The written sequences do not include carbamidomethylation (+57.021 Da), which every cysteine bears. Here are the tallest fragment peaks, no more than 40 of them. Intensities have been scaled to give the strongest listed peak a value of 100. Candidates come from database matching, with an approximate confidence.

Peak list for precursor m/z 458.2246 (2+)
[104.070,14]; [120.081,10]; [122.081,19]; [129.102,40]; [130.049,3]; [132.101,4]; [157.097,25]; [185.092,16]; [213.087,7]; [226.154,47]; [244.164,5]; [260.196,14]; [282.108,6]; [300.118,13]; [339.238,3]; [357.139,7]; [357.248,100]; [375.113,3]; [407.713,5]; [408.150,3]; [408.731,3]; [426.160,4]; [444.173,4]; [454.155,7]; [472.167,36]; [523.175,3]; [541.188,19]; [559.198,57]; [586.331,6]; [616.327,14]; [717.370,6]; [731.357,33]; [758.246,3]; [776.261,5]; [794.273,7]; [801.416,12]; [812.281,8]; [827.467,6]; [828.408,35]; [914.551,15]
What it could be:
#1 SPDGSDPKL (0.99)
Chemical formula: C38H62N10O16
Cleavages seen: 8 of 8
Protein: WD repeat-containing protein 48 (WDR48, Q8TAF3)
Protein's organism: Homo sapiens
Neutral mass: 914.435 Da
Order not shown by the fragments: none
Annotation:
| m/z | ion |
|---|---|
| 132.101 | y1 |
| 157.097 | a2 |
| 185.092 | b2 |
| 213.087 | PD internal |
| 226.154 | PK internal |
| 260.196 | y2 |
| 282.108 | b3-H2O |
| 300.118 | b3 |
| 339.238 | y3-H2O |
| 357.139 | b4 |
| 357.248 | y3 |
| 375.113 | DGSD internal |
| 426.160 | b5-H2O |
| 444.173 | b5 |
| 472.167 | PDGSD internal |
| 541.188 | b6-H2O |
| 559.198 | b6 |
| 616.327 | y6 |
| 731.357 | y7 |
| 828.408 | y8 |

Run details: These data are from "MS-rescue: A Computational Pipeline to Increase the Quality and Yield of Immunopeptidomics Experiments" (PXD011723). Sample origin: Homo sapiens. No protease step here; the peptides were measured undigested. Tandem mass spectra were obtained on Orbitrap Fusion Lumos.